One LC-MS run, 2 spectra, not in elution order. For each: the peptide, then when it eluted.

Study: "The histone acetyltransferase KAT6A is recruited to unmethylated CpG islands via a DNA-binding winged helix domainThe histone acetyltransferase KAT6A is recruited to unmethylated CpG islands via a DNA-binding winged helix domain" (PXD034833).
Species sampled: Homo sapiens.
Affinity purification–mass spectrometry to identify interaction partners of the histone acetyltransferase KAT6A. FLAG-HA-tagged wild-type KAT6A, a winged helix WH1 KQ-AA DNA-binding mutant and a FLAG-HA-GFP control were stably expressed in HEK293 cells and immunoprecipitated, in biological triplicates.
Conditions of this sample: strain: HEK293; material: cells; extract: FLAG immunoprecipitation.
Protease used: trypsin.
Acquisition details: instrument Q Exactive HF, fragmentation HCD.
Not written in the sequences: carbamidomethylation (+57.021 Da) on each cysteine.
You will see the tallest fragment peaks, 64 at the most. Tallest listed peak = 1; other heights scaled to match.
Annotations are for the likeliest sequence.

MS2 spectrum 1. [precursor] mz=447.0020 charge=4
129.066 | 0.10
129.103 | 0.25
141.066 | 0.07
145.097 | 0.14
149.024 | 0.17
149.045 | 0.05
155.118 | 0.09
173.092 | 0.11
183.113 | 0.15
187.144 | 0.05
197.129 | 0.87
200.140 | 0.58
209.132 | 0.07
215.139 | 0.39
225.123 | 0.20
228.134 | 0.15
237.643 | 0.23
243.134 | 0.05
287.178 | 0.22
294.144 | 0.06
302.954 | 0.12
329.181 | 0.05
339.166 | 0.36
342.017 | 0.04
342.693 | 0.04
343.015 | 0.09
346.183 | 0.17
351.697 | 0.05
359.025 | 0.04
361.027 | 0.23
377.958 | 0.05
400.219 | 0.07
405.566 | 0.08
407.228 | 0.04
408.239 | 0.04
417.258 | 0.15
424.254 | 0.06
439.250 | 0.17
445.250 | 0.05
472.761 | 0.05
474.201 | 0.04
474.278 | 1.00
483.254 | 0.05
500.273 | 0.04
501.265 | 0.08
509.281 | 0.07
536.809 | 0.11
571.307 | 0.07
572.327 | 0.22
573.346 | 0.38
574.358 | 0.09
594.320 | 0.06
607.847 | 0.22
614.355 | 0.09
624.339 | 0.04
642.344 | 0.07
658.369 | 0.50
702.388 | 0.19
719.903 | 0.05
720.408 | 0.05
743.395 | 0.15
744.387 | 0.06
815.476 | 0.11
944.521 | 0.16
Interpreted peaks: 417.258 is y4, 209.132 is y4++, 474.278 is y5 +G, 237.643 is y5++, 573.346 is y6 +V, 287.178 is y6++, 702.388 is y7 +E, 351.697 is y7++, 815.476 is y8 +I, 408.239 is y8++, 944.521 is y9 +E, 472.761 is y9++, 536.809 is y10++ +K, 572.327 is y11++ +A, 607.847 is y12++ +A, 405.566 is y12+++, 658.369 is y13++ +T, 439.250 is y13+++, 243.134 is b2 +EL, 571.307 is b5 +NIT, 642.344 is b6 +A, 129.103 is y1-H2O, 342.693 is y7-H2O++, 225.123 is b2-H2O, 339.166 is b3-H2O, 624.339 is b6-H2O, 215.139 is a2, 329.181 is a3, 614.355 is a6, 145.097 is internal TA-CO, 173.092 is internal TA, 200.140 is internal AK, 228.134 is internal LN, 400.219 is internal NITA, 500.273 is internal KEIE
Matches: {"ELNITAAKEIEVGGGRK": 0.99}
tR = 49.4 min

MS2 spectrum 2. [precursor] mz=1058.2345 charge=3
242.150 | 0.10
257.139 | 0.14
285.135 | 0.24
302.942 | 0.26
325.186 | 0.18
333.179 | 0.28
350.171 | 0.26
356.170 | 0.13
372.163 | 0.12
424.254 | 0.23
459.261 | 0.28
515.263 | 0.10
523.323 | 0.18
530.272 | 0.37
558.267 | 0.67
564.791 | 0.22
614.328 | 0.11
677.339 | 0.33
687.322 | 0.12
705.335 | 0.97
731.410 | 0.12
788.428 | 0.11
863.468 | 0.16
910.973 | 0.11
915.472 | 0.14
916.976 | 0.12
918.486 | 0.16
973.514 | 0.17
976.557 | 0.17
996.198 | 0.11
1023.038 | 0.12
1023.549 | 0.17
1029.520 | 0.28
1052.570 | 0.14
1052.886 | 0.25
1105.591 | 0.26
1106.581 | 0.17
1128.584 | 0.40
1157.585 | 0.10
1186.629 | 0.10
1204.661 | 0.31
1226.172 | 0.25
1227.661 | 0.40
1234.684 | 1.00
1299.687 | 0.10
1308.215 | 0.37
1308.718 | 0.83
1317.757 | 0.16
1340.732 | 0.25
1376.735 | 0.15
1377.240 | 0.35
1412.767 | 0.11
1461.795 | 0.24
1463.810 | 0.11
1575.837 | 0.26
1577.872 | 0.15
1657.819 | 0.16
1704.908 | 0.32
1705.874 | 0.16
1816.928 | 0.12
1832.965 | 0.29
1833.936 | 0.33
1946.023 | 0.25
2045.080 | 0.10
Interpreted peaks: 333.179 is y3 +GEK, 863.468 is y7, 976.557 is y8 +I, 1105.591 is y9 +E, 1204.661 is y10 +V, 1317.757 is y11 +L, 1461.795 is y13 +GS, 731.410 is y13++, 1575.837 is y14 +N, 788.428 is y14++, 1704.908 is y15 +E, 1832.965 is y16 +Q, 916.976 is y16++, 1946.023 is y17 +I, 973.514 is y17++, 2045.080 is y18 +V, 1023.038 is y18++, 1234.684 is y22++, 1308.215 is y23++ +F, 1376.735 is y24++ +H, 996.198 is y26+++ +YA, 350.171 is b3 +SVY, 558.267 is b5 +AH, 705.335 is b6 +F, 915.472 is b8 +PI, 1029.520 is b9 +N, 515.263 is b9++, 1128.584 is b10 +V, 564.791 is b10++, 1227.661 is b11 +V, 614.328 is b11++, 1340.732 is b12 +I, 1226.172 is y22-NH3++, 1299.687 is y23-NH3++, 687.322 is b6-H2O, 530.272 is a5, 677.339 is a6, 1052.570 is precursor-NH3+++, 242.150 is internal IQ, 257.139 is internal HF-CO, 285.135 is internal HF, 325.186 is internal PIN, 356.170 is internal AHF, 372.163 is internal YAH, 424.254 is internal PINV, 523.323 is internal PINVV, 1023.549 is y18++ 13C, 1308.718 is y23++ 13C, 1377.240 is y24++ 13C
Matches: {"SVYAHFPINVVIQENGSLVEIRNFLGEK": 0.99}
tR = 74.7 min